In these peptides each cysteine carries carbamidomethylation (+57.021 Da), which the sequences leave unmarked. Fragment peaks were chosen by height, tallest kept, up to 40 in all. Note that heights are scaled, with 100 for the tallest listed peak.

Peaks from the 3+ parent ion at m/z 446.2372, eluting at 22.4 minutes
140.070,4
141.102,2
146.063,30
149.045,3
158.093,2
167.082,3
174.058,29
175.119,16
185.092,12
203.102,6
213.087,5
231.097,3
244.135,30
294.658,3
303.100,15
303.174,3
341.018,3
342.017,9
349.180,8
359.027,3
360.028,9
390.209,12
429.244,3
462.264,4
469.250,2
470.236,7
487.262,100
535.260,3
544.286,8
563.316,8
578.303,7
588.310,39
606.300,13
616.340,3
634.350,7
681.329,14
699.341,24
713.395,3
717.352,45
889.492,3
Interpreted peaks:
- y1 +R, 175.119
- y3 +SS, 349.180
- y4 +L, 462.264
- y5 +T, 563.316
- y6 +A, 634.350
- b4, 535.260
- b5 +A, 606.300
- y1-17, 158.093
- y6-18, 616.340
- y7-18, 713.395
- a5, 578.303
Proposed peptide: QRYSAPATLSSR
ID confidence: 0.90
Error: +0.2 ppm; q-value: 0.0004; From protein: PDZ and LIM domain protein 2 (PDLIM2, Q96JY6); Residues the ladder does not order: Q1-S4

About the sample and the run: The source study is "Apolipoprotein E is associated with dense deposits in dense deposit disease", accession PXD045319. Material from Homo sapiens was analysed. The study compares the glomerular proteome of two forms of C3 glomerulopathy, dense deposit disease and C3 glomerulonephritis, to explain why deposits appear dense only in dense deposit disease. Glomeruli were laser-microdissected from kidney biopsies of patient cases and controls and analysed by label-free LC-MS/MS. Sample conditions: material: laser-microdissected glomeruli (FFPE kidney biopsy); clinical group: C3 glomerulonephritis. Protease: trypsin.